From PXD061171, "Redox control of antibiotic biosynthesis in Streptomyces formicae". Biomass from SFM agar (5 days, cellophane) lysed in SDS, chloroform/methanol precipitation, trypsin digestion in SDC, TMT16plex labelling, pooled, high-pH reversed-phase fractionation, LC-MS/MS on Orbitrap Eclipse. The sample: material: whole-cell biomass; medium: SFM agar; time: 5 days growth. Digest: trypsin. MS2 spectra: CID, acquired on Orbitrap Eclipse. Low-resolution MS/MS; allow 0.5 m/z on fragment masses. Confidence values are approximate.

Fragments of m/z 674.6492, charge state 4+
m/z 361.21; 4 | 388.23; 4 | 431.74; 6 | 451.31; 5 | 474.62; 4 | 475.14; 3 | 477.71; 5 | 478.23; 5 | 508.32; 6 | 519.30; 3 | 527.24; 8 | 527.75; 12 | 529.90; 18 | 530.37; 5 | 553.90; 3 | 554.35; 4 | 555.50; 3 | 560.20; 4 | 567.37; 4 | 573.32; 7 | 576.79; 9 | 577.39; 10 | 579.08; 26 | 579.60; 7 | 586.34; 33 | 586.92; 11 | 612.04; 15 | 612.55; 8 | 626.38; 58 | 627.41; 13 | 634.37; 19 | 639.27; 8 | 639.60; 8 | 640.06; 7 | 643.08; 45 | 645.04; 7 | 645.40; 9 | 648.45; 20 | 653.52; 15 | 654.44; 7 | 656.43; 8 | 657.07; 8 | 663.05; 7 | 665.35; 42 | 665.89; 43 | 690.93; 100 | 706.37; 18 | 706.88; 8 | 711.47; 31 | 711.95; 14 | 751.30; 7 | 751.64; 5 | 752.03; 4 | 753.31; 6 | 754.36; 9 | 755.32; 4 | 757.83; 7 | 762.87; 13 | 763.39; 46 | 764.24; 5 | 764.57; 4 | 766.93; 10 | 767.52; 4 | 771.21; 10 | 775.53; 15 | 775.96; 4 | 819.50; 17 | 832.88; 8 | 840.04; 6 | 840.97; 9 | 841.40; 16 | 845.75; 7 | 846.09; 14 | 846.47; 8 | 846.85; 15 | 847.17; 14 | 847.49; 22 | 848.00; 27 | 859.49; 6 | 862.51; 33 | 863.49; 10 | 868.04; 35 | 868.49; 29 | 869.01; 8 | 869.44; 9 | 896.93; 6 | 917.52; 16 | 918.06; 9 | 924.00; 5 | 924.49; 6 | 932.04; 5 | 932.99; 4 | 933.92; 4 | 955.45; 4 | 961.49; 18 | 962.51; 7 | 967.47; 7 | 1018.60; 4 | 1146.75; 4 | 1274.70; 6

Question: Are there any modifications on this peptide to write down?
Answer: Yes, this peptide carries a TMTpro tag on the N-terminus and a TMTpro tag on K13.

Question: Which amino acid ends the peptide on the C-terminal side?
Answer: It is arginine (R).

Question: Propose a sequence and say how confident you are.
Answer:
1. (tmtpro)-TLDEVVGQQHLLK(tmtpro)PGSPLR (0.99)

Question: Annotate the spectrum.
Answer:
626.38 → y6
529.90 → y7 2+ +K(tmtpro)
586.34 → y8 2+ +L
643.08 → y9 2+ +L
711.47 → y10 2+ +H
775.53 → y11 2+ +Q
868.04 → y13 2+ +GQ
579.08 → y13 3+
917.52 → y14 2+ +V
612.04 → y14 3+
645.40 → y15 3+ +V
519.30 → b2 +(tmtpro)-TL
634.37 → b3 +D
763.39 → b4 +E
862.51 → b5 +V
961.49 → b6 +V
1018.60 → b7 +G
1146.75 → b8 +Q
1274.70 → b9 +Q
706.37 → b10 2+ +H
762.87 → b11 2+ +L
819.50 → b12 2+ +L
690.93 → b13 3+ +K(tmtpro)
841.40 → b18 3+
627.41 → y6 M+1
764.24 → b4 M+1
863.49 → b5 M+1
962.51 → b6 M+1

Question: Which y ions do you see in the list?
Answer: y6, y7, y8, y9, y10, y11, y13, y14 and y15.

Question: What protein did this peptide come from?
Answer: Replication-associated recombination protein A (KY5_1289c, A0A291Q480), residues 31 to 49.